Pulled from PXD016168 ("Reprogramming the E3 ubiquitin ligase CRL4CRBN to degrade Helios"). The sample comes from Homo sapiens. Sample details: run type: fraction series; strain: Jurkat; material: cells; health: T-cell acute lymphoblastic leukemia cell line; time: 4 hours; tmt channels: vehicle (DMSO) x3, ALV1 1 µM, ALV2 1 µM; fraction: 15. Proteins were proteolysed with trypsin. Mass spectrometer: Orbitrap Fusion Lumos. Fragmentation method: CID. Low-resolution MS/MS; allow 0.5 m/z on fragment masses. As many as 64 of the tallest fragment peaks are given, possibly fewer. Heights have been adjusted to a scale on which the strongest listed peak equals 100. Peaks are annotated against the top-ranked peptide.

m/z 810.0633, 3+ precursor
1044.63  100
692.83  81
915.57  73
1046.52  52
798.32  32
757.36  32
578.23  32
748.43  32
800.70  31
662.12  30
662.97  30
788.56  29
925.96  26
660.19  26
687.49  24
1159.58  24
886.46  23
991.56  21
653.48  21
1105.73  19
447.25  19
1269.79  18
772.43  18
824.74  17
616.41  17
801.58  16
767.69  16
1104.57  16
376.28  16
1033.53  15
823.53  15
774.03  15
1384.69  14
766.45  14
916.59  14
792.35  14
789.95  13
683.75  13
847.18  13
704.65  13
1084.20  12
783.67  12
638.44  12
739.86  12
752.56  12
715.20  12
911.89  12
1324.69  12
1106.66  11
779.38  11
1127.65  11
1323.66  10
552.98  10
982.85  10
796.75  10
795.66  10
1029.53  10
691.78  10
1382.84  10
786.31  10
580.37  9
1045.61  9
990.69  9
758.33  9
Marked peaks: y_5 (447.25); y_6 (578.23); y_11(2+) (580.37); b_3 (616.41); b_4 (687.49); y_13(2+) (692.83); y_14-H2O(2+) (748.43); y_14(2+) (757.36); y_8 (772.43); b_5 (800.70); b_5 isotope (801.58); y_9 (886.46); b_6 (915.57); b_6 isotope (916.59); b_14(2+) (925.96); b_15(2+) (991.56); b_7 (1044.63); b_7 isotope (1045.61); y_10 (1046.52); b_18(2+) (1084.20); b_19(2+) (1127.65); y_11 (1159.58); b_9 (1269.79); b_10 (1382.84); y_13 (1384.69)
Peptide: (+229.16)-LC(+57.02)LALDEPQLC(+57.02)NGHMGGASR
Est. probability: 99%
Modifications: a TMT 6/10/11-plex tag on the N-terminus, carbamidomethylation on C2 and carbamidomethylation on C11 | Chemical formula: C97[13C]4H167N30[15N]O32S3 | Theoretical neutral mass: 2427.1660 Da | Precursor error: +0.8 ppm | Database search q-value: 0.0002 | Protein: DENN domain-containing protein 4B (DENND4B, O75064) | Taxon: Homo sapiens | Neutral mass: 2427.168 Da | Order not shown by the fragments: L1-L3, P8-Q9, G13-H14, G16-A18